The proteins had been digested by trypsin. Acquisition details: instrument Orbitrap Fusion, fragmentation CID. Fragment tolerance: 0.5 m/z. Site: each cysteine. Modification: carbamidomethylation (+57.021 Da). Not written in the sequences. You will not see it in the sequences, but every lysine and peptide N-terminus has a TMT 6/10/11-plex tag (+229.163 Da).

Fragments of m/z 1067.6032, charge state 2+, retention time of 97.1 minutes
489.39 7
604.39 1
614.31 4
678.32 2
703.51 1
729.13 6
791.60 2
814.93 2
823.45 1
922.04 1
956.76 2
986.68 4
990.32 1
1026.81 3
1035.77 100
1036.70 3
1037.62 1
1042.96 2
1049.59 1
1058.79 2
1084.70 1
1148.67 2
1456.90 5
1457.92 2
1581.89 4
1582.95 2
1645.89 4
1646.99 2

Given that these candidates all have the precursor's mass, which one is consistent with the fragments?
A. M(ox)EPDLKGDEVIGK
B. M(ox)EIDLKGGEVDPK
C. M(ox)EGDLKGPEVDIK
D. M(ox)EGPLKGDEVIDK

M(ox)EGDLKGPEVDIK, listed as C. Count the b and y ions that match: 1 for A, 1 for B, 12 for C and 3 for D.

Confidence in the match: very high, 99%
Labelled peaks: 489.39 is y2 | 729.13 is y9²⁺ | 1456.90 is y9 | 1645.89 is b11 | 986.68 is y7 | 791.60 is b5 | 678.32 is b4 | 1646.99 is b11 13C | 1148.67 is b6 | 1457.92 is y9 13C | 703.51 is y4 | 604.39 is y3